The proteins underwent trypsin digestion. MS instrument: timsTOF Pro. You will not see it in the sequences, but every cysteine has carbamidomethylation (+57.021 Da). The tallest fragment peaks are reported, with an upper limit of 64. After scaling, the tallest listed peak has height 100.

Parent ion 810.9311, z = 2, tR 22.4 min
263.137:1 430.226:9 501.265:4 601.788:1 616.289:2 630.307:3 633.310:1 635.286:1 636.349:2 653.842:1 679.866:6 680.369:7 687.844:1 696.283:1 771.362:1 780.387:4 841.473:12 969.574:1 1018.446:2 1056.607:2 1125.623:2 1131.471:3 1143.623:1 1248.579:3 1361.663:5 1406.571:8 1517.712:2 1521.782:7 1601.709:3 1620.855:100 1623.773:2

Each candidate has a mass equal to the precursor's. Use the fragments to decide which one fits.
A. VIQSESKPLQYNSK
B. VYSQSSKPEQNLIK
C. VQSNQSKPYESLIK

VYSQSSKPEQNLIK, labeled B.

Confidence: very high, 99%
Peaks accounted for: b2 263.137, y11 2+ 636.349, y12 2+ 679.866, y12 2+ iso1 680.369, b7 780.387, y7 841.473, y8 969.574, y9 1056.607, y10-H2O 1125.623, y10 1143.623, b11 1248.579, b12 1361.663, y13 1521.782, precursor 1620.855